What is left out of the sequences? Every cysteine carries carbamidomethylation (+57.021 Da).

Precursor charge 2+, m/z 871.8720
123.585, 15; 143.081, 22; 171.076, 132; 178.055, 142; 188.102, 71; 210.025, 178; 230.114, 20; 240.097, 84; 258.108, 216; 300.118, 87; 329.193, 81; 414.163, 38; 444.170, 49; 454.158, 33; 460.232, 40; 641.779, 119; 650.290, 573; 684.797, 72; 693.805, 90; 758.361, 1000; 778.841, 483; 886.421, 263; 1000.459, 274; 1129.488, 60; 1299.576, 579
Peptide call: GEP[Oxidation]GSP[Oxidation]GENGAP[Oxidation]GQMGPR
Assignment confidence: more likely than not
Other possibilities: n/a
Fragment annotation: 329.19 y3 +GPR; 460.23 y4 +M; 758.36 y7 +P[Oxidation]GQ; 886.42 y9 +GA; 1000.46 y10 +N; 1299.58 y13 +P[Oxidation]GE; 650.29 y13++; 693.81 y14++ +S; 778.84 y16++ +P[Oxidation]G; 300.12 b3 +GEP[Oxidation]; 444.17 b5 +GS; 641.78 y13-NH3++; 684.80 y14-H2O++; 143.08 internal P[Oxidation]G-CO; 171.08 internal P[Oxidation]G; 240.10 internal P[Oxidation]GS-H2O; 258.11 internal P[Oxidation]GS; 414.16 internal P[Oxidation]GEN

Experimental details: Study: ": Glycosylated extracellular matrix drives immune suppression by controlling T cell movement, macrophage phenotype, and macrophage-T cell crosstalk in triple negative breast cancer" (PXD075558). The sample was taken from Homo sapiens. The protease used was trypsin. For these measurements the instrument was Q Exactive.